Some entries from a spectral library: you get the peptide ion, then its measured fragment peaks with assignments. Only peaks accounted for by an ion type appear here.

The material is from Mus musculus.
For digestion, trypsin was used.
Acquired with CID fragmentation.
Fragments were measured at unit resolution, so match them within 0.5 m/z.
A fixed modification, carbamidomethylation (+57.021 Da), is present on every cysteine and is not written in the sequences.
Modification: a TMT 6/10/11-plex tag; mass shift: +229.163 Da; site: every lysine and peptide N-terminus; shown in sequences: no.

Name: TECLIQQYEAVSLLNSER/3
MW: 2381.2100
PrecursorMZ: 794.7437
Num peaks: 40
304.25 4 y2
391.19 9 y3
392.18 2 y3 isotope
487.23 6 y4-H2O
488.21 14 y4-NH3 or b6++
505.21 46 y4
506.26 7 y4 isotope
600.22 4 y5-H2O
601.22 9 y5-NH3
618.25 33 y5
619.26 12 y5 isotope
633.50 19 b8++
640.88 2 y11++
698.06 29 b9++
713.31 2 y6-H2O
714.30 3 y6-NH3
731.26 14 y6
732.12 4 y6 isotope
733.53 79 b10++
768.98 5 y13++
783.19 98 b11++
800.32 4 y7-H2O
817.45 26 b12-H2O++
818.26 41 y7
819.38 14 y7 isotope
826.68 26 b12++
846.29 12 b5
874.19 100 b13-H2O++
883.45 11 b13++
917.40 9 y8
918.35 3 y8 isotope
939.78 90 b14++
974.34 5 b6
988.41 6 y9
989.48 3 y9 isotope
1040.38 21 b16++
1102.43 6 b7
1103.63 4 b7 isotope
1117.48 3 y10
1265.52 2 b8
Assignment confidence: 0.99